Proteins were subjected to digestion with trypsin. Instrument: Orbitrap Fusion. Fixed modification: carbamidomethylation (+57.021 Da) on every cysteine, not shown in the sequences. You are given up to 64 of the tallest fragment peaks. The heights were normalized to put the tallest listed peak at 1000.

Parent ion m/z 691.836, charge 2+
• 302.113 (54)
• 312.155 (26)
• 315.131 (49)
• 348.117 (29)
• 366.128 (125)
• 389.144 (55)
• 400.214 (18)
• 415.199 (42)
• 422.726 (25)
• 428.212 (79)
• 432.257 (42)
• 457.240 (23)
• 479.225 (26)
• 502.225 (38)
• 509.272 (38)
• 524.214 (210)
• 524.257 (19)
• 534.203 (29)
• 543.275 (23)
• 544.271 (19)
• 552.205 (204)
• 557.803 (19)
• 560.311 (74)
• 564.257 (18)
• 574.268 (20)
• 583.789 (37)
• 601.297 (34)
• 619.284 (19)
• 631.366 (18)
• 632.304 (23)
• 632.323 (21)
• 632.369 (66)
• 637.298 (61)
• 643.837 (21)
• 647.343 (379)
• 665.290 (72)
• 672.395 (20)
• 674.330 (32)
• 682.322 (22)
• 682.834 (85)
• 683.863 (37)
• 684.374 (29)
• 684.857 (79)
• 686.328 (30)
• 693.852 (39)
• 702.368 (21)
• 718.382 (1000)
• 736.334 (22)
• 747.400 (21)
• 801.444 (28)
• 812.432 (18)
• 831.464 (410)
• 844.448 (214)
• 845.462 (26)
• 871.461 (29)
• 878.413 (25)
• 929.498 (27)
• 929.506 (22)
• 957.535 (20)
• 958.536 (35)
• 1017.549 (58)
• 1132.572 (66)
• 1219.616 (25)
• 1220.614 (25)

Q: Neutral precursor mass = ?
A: By the relation M = (m/z − 1.00728) × 2, M is 1381.657 Da.

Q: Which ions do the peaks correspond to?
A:
- 432.257: y4
- 560.311: y5 +Q
- 647.343: y6 +S
- 718.382: y7 +A
- 831.464: y8 +I
- 1017.549: y9 +W
- 509.272: y9^2
- 1132.572: y10 +D
- 1219.616: y11 +S
- 366.128: b3 +YSD
- 552.205: b4 +W
- 665.290: b5 +I
- 736.334: b6 +A
- 601.297: y11-H2O^2
- 348.117: b3-H2O
- 534.203: b4-H2O
- 524.214: a4
- 637.298: a5
- 682.834: precursor-H2O^2
- 302.113: internal-DW
- 389.144: internal-SDW
- 415.199: internal-DWI
- 502.225: internal-SDWI
- 1220.614: y11 iso1

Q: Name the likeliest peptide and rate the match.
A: YSDWIASQGVTR, confident, 99%

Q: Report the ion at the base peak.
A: The ion observed at m/z 718.382 is y7. It represents the last 7 residues (ASQGVTR), charge 1+.

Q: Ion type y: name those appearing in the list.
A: y4, y5, y6, y7, y8, y9, y10 and y11.

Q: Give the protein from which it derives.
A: Endolytic murein transglycosylase (mltG, A0A444W3U5, Flavobacterium anhuiense), residues 335 to 346.